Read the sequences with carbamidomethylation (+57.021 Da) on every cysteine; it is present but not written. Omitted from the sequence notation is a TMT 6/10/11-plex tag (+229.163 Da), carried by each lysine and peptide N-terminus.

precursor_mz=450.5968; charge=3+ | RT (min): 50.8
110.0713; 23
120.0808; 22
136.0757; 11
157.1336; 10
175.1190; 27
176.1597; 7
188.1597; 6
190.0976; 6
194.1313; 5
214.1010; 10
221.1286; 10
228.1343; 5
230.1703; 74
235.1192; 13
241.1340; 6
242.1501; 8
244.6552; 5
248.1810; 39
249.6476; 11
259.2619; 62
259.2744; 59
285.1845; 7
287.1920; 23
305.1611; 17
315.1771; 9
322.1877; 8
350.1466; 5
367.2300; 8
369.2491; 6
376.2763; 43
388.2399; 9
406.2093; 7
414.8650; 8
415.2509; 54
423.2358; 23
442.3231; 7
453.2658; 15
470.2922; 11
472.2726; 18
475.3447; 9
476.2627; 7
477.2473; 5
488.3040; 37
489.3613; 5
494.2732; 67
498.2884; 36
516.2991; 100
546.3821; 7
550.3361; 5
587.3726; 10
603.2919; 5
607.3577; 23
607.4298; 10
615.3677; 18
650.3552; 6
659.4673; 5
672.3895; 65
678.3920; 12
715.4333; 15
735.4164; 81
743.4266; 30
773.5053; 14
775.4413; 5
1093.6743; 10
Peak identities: 175.1190 is y1, 322.1877 is y2, 423.2358 is y3, 494.2732 is y4, 607.3577 is y5, 678.3920 is y6, 735.4164 is y7, 287.1920 is b1, 415.2509 is b2, 516.2991 is b3, 615.3677 is b4, 672.3895 is b5, 743.4266 is b6, 305.1611 is y2-17, 406.2093 is y3-17, 476.2627 is y4-18, 477.2473 is y4-17, 498.2884 is b3-18, 488.3040 is a3, 587.3726 is a4, 715.4333 is a6, 228.1343 is internal VGA, 242.1501 is internal GAI, 120.0808 is imm(F), 230.1703 is tag ion
Candidate: GQTVGAIATFR [almost certain, 99%]
Mods: only the fixed ones; Chemical formula: C57[13C]4H101N16[15N]O17; Precursor error: +1.5 ppm; Intensity explained: 60%; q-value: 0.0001; Protein match: Sensor histidine kinase MalK (malK, O05250); Location: 301-311; Precursor neutral mass: 1348.769 Da; Stretches of unproven order: none

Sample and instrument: Source species: Bacillus subtilis PY79. Sample conditions: strain: PY79; material: mature spores; extract: high pH reversed-phase peptide fraction; fraction: 6. The proteins had been digested by trypsin. Source instrument: Orbitrap Fusion.